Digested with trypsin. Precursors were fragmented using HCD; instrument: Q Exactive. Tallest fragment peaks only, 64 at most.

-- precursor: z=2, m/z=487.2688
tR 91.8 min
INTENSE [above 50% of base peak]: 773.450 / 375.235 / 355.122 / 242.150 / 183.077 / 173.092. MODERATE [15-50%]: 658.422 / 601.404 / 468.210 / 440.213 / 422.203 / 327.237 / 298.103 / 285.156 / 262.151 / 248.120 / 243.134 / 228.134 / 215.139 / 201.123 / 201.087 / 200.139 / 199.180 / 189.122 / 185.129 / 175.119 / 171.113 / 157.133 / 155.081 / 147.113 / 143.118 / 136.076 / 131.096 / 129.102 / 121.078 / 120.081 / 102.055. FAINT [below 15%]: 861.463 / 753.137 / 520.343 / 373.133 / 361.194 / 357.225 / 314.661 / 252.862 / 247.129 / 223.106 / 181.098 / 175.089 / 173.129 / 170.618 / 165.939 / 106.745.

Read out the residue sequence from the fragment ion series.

With m/z 487.2688 and charge 2+, the precursor has a neutral mass of 972.523 Da.

Starting from water plus a proton (19.018), the y series reads from the C-terminus:
y1 175.119: +156.101 = R
y2 262.151: +87.032 = S
y3 375.235: +113.084 = L/I
y5 601.404: +226.169 = a mass that would fit L/I + L/I
y6 658.422: +57.018 = G
y7 773.450: +115.028 = D
Beyond the last y ion, up to the whole peptide (MH+): 200.08 = a gap, perhaps A + E

We read the b series from the N-terminus, starting from a proton (1.007):
b2 201.087: +200.080 = a gap, perhaps A + E
b4 373.133: +172.046 = a gap, perhaps D + G

Sequence with mass gaps: [200.080]DG[226.169]LSR. Mass does not tell L from I, so L stands for either.

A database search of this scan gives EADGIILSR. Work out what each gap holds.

Gap 200.080 -> EA (200.080)
Gap 226.169 -> II (226.168)
The whole peptide comes to 972.524 Da, against 972.523 measured.

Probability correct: 99%
Labelled peaks: 102.055 a1, 143.118 int GI-CO, 171.113 int GI, 173.092 a2, 173.129 int LS-CO, 175.119 y1, 183.077 b2-H2O, 201.087 b2, 201.123 int LS, 262.151 y2, 298.103 b3-H2O, 355.122 b4-H2O, 357.225 y3-H2O, 373.133 b4, 375.235 y3, 468.210 b5-H2O, 601.404 y5, 658.422 y6, 773.450 y7